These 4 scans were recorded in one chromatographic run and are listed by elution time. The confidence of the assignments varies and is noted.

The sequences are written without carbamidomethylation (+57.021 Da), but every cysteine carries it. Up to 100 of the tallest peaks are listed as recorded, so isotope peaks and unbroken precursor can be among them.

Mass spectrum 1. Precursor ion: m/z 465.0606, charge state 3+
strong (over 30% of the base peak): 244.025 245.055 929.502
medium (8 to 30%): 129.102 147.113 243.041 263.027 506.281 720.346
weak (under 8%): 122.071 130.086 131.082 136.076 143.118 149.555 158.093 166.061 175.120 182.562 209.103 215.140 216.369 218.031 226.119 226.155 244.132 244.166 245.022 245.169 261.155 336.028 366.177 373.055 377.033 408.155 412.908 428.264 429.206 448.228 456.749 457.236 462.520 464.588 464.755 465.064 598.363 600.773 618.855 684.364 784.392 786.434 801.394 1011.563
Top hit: no confident match
Neutral mass: 1392.160 Da

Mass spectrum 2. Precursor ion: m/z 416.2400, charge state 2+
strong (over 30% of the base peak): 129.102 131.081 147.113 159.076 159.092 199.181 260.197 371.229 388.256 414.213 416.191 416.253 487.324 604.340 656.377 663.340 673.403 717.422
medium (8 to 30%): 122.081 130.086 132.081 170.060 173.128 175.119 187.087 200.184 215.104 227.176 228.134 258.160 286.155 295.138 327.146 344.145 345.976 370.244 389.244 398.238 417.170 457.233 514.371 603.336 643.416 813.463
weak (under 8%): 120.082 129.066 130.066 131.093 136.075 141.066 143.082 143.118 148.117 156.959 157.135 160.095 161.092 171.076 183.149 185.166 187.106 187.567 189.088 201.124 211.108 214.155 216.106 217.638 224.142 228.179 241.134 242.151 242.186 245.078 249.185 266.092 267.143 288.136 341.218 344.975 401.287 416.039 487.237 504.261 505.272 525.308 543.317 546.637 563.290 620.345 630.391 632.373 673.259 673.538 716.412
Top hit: GTWVQLK
Posterior probability: 85%
Modified residues: none
Elemental formula: C39H62N10O10
Neutral mass: 830.465 Da
Annotation:
- imm(W), 159.092
- y4, 487.324
- y5, 673.403
- y5-17, 656.377
- a2, 131.081
- y2, 260.197
- y3-17, 371.229
- y1, 147.113
- b2, 159.076
- y1-18, 129.102
- internal-WVQ, 414.213
- y3, 388.256
- internal-VQ, 228.134
- y1-17, 130.086
- y3-18, 370.244
- internal-WV-28, 258.160
- internal-WV, 286.155
- b3-18, 327.146
- b2-18, 141.066
- internal-QL-28, 214.155
- internal-QL, 242.151
- internal-VQL, 341.218
- imm(W)+i, 160.095
- internal-TW, 288.136
- y2-18, 242.186
- y1+i, 148.117

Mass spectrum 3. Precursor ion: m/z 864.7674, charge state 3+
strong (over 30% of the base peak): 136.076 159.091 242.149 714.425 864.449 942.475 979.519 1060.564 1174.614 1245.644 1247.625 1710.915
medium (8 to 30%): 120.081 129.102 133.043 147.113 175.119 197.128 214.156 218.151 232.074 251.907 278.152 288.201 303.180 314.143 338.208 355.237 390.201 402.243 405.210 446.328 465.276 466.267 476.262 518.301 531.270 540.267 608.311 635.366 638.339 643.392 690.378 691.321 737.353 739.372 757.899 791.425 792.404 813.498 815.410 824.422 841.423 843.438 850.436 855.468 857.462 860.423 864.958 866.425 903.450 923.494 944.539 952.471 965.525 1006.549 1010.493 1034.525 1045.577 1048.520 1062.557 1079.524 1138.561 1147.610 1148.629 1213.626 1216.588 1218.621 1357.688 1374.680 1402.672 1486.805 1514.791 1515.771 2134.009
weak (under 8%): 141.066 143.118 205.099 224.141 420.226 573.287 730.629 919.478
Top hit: GAIYLAEEACPGISDTMVAQLVQR
Posterior probability: 99%
Modified residues: only the fixed ones
Elemental formula: C111H182N30O37S2
Neutral mass: 2591.280 Da
Annotation:
- imm(Y), 136.076
- y11, 1247.625
- b3, 242.149
- y6, 714.425
- y7, 813.498
- a3, 214.156
- imm(C(cam)), 133.043
- y1, 175.119
- b4, 405.210
- y14, 1514.791
- y5, 643.392
- b5, 518.301
- y8, 944.539
- y9, 1045.577
- y14^2, 757.899
- y2, 303.180
- y3, 402.243
- b3-18, 224.141
Further peaks fit a co-eluting peptide: YPIEHGIITNWDDMEKIWHHTFYNELR, charge 4, m/z 865.17; its peaks: y2 288.201, y6 841.423, b8 923.494, y8 1079.524, y9 1216.588

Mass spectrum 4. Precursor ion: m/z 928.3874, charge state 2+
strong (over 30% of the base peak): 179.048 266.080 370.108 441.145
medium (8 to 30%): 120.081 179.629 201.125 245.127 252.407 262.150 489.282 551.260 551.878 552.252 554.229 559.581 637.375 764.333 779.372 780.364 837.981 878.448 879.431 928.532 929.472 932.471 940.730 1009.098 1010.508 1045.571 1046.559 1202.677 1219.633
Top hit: no reliable match
Neutral mass: 1854.760 Da

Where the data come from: This one is from Homo sapiens. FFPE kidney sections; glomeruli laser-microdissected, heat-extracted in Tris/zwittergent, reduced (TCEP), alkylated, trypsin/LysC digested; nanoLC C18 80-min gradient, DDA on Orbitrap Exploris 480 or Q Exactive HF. Conditions of this sample: material: laser-microdissected glomeruli (FFPE kidney biopsy). The digestion used trypsin.